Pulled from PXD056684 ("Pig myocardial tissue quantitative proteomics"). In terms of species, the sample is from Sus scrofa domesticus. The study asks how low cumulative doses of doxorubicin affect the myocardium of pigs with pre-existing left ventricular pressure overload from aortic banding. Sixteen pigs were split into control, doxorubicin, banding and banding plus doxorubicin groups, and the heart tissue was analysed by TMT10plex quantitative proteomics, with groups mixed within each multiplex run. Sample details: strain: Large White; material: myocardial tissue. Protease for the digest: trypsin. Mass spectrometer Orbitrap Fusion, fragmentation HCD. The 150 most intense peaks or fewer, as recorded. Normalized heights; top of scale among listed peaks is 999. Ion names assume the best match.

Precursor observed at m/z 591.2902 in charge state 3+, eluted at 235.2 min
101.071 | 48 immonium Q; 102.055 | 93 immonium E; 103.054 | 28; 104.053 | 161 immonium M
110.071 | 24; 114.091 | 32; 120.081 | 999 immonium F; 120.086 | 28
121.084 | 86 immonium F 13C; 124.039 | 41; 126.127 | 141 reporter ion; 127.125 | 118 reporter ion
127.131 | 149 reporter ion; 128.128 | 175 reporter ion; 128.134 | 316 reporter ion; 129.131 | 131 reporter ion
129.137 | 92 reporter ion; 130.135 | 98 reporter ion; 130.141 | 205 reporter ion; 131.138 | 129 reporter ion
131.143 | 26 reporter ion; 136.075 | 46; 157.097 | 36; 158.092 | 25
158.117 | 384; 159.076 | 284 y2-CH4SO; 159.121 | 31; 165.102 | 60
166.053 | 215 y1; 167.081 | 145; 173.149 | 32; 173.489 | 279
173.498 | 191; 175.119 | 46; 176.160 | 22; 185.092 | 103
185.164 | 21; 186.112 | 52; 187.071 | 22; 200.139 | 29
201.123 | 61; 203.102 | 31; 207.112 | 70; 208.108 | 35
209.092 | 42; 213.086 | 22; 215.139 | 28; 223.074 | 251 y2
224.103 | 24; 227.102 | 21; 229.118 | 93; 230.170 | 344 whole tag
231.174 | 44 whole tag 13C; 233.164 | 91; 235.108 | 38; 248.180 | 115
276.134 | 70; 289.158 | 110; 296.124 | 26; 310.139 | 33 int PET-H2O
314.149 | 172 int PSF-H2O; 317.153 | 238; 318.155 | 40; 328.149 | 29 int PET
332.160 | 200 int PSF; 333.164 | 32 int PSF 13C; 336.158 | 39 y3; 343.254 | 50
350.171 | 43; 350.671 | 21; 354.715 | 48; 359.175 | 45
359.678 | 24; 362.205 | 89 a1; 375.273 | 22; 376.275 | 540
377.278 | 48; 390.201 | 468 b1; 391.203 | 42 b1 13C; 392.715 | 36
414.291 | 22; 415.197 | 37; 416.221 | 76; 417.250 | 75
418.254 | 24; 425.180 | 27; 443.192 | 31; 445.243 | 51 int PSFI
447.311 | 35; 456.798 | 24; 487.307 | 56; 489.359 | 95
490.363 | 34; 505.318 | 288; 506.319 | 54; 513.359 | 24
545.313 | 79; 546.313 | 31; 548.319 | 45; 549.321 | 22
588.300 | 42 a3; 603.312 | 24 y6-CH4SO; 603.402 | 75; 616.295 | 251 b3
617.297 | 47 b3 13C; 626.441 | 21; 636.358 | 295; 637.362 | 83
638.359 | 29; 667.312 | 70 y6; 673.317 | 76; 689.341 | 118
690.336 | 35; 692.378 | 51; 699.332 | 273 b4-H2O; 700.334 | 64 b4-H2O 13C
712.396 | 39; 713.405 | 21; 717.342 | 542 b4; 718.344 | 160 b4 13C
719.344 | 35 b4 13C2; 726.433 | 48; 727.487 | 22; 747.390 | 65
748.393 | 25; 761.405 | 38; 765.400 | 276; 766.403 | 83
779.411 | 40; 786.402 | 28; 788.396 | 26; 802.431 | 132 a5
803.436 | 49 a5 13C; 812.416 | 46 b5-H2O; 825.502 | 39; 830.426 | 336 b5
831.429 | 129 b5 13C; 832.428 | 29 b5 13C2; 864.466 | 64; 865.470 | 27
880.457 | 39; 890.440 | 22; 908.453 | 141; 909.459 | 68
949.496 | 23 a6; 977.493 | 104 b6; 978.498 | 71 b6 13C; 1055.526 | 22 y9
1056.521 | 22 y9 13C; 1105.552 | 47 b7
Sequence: [+229.1629]-C[+57.0215]PETLFQPSFIGM[+15.9949]
How sure: 99%
PTMs: a TMT 6/10/11-plex tag on the N-terminus, carbamidomethylation on C1 and oxidation on M13 | Molecular formula: C77[13C]4H123N16[15N]O23S2 | Calculated mass: 1770.8524 Da | Precursor mass error: -2.0 ppm | Matched intensity: 54% | Cleavages seen: 9 of 12 | Peptide ends: one end was not made by the enzyme | Order not fixed by the main ion series: P2-E3, P8-F10